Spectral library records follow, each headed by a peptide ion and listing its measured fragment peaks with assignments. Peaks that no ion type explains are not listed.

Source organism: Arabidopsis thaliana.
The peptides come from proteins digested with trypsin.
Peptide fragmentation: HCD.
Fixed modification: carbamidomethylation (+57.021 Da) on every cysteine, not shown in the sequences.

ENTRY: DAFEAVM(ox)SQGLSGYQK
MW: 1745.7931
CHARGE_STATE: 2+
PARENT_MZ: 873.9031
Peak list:
    '147.1127','29' [y1]
    '159.0761','25' [a2]
    '187.0713','45' [b2]
    '201.0859','13' [internal-EA]
    '219.1129','15' [internal-AF]
    '249.1246','13' [internal-FE-CO]
    '257.1612','21' [y2-H2O]
    '258.1450','37' [y2-NH3]
    '275.1720','26' [y2]
    '277.1180','59' [internal-FE]
    '308.1241','10' [internal-SGY]
    '316.1264','10' [b3-H2O]
    '334.1406','62' [b3]
    '348.1560','75' [internal-AFE]
    '438.2329','16' [y3]
    '445.1716','14' [b4-H2O]
    '463.1809','37' [b4]
    '478.2247','15' [y4-NH3]
    '495.2564','57' [y4]
    '506.2268','18' [a5]
    '516.2078','9' [b5-H2O]
    '534.2203','52' [b5]
    '582.2885','82' [y5]
    '633.2869','14' [b6]
    '752.3931','87' [y7]
    '863.4275','33' [y8-NH3]
    '880.4572','16' [y8]
    '949.4666','10' [y9-H2O]
    '967.4846','100' [y9]
    '1050.5216','86' [y10-CH4SO]
    '1096.5134','12' [y10-H2O]
    '1114.5176','64' [y10]
    '1149.5869','40' [y11-CH4SO]
    '1213.5884','29' [y11]
    '1220.6202','48' [y12-CH4SO]
//
Certainty: firm, 99%

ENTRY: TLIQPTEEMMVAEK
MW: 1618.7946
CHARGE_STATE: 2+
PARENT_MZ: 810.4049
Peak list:
    '143.1172','4' [internal-VA-CO]
    '147.1124','11' [y1]
    '171.1126','7' [internal-VA]
    '187.1438','98' [a2]
    '199.1801','11' [internal-LI-CO]
    '215.1387','100' [b2]
    '227.1760','6' [internal-LI]
    '242.1498','22' [internal-IQ]
    '258.1442','16' [y2-H2O]
    '276.1558','5' [y2]
    '310.1396','9' [internal-PTE-H2O]
    '328.1516','8' [internal-PTE]
    '328.2233','21' [b3]
    '347.1927','14' [y3]
    '392.1292','5' [internal-EMM]
    '446.2628','13' [y4]
    '457.1935','21' [internal-PTEE]
    '577.3011','13' [y5]
    '582.7646','6' [y10++]
    '588.2372','14' [internal-PTEEM]
    '637.7910','15' [y11-H2O++]
    '708.3406','11' [y6]
    '719.2747','28' [internal-PTEEMM]
    '837.3925','16' [y7]
    '966.4339','16' [y8]
    '1049.4797','6' [y9-H2O]
    '1067.4764','13' [y9]
    '1146.5016','6' [y10-H2O]
    '1164.5253','81' [y10]
    '1275.5643','21' [y11-NH3]
//
Certainty: firm, 99%

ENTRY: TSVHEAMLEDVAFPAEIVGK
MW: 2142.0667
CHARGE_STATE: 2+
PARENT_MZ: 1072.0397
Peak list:
    '204.1342','26' [y2]
    '270.1458','17' [b3-H2O]
    '298.1400','55' [internal-PAE]
    '303.2027','29' [y3]
    '425.2136','33' [b4]
    '554.2587','52' [b5]
    '557.2465','20' [b10++]
    '625.2939','39' [b6]
    '713.4200','100' [y7]
    '756.3310','48' [b7]
    '869.4146','21' [b8]
    '931.5213','25' [y9]
    '998.4639','27' [b9]
    '1113.4802','41' [b10]
    '1212.5426','35' [b11]
    '1265.5641','18' [b12-H2O]
    '1283.5863','51' [b12]
    '1284.5966','51' [b12 iso1]
    '1387.7432','16' [y13]
    '1430.6515','34' [b13]
//
Certainty: firm, 99%

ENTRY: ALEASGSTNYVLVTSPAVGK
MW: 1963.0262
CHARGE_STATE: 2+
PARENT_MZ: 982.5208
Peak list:
    '157.1329','53' [a2]
    '169.0966','13' [internal-PA]
    '185.1278','52' [b2]
    '186.1252','5' [y2-H2O]
    '201.0861','11' [internal-EA]
    '204.1338','33' [y2]
    '213.1592','5' [internal-VL]
    '216.0976','5' [internal-TN]
    '243.1331','10' [internal-LE]
    '256.1291','11' [internal-SPA]
    '268.1652','13' [internal-PAV]
    '303.2029','21' [y3]
    '314.1710','36' [b3]
    '325.1858','6' [internal-PAVG]
    '355.1969','8' [internal-SPAV]
    '357.1773','8' [internal-TSPA]
    '377.1826','6' [internal-NYV]
    '379.1609','5' [internal-TNY]
    '385.2086','7' [b4]
    '471.2927','100' [y5]
    '478.2298','5' [internal-TNYV]
    '490.2675','4' [internal-NYVL]
    '529.2579','6' [b6]
    '558.3255','44' [y6]
    '659.3734','69' [y7]
    '758.4414','45' [y8]
    '871.5258','57' [y9]
    '970.5922','32' [y10]
    '994.4511','8' [b10]
    '1093.5286','5' [b11]
    '1133.6547','15' [y11]
    '1247.6964','11' [y12]
    '1348.7443','10' [y13]
    '1492.7866','12' [y15]
    '1579.8285','12' [y16]
//
Certainty: firm, 99%